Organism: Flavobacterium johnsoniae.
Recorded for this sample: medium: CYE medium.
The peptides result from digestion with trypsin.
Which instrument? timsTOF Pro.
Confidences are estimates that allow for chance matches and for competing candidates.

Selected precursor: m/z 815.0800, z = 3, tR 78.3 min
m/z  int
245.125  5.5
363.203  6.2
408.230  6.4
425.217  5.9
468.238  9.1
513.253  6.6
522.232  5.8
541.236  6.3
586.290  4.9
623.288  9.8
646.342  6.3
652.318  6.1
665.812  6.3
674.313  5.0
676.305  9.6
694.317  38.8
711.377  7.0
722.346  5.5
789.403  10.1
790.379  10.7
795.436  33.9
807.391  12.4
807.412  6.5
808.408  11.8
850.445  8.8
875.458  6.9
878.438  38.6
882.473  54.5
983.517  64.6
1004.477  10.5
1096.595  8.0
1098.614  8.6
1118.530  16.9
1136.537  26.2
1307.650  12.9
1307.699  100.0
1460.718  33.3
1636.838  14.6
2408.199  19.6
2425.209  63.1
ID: PFYNTALAGSNPNLTSPLSFGFK
Estimated confidence: 99%
Alternative assignments: none
Modified residues: none | Theoretical neutral mass: 2442.2220 Da | Precursor mass error: -1.6 ppm | Termini: one end was not made by the enzyme | Residues whose order the peaks leave open: P1-F2, Y3-N4, G9-S10, P12-N13, P17-K23
Annotation:
b_2	245.125
b_4	522.232
b_5	623.288
b_6-H2O	676.305
b_6	694.317
y_13^2	711.377
b_7-H2O	789.403
b_7-NH3	790.379
y_7	795.436
b_7	807.412
a_8	850.445
y_17^2	875.458
b_8	878.438
y_8	882.473
y_9	983.517
b_10-H2O	1004.477
y_10	1096.595
b_11-H2O	1118.530
b_11	1136.537
y_12	1307.699
b_14	1460.718
y_16	1636.838